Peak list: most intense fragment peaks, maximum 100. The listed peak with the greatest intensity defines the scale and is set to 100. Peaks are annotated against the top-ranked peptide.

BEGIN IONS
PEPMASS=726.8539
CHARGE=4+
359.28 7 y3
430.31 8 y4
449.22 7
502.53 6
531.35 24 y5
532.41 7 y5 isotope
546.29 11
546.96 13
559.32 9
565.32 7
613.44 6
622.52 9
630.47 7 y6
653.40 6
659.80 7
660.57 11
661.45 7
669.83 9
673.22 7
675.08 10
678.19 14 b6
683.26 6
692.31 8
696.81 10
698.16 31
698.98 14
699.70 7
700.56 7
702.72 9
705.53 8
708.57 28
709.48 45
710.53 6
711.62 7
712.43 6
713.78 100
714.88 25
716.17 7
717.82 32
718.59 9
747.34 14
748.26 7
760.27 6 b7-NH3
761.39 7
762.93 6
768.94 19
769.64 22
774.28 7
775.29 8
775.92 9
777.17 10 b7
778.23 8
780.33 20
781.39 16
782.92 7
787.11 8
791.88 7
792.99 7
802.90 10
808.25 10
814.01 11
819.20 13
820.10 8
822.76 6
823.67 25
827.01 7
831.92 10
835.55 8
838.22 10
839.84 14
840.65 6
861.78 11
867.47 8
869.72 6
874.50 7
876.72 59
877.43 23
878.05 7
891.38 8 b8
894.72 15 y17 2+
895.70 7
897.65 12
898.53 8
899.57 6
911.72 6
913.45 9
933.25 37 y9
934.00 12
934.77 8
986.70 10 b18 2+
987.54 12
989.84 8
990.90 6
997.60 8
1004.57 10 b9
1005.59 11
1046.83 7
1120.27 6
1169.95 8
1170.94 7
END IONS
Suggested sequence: DGNDYLVNLIDSPGHVDFSSEVTAALR
Match confidence: very strong, 99%
Modified residues: none; Explained intensity: 13%; Bonds covered: 10 of 26; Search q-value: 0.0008; Measured neutral mass: 2903.386 Da; Order not shown by the fragments: D1-L6, D11-F18, S19-E21, A25-R27

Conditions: Species: Chlamydomonas reinhardtii. Recorded for this sample: run type: fraction series; strain: UTEX 2337 (cell wall-less); material: whole cells; extract: nuclear extract (CelLytic PN kit); method: size exclusion fractionation (BioSep-SEC-s4000), Orbitrap Fusion; fraction: 34. Proteins were digested with trypsin. Fragments were measured at unit resolution, so match them within 0.5 m/z.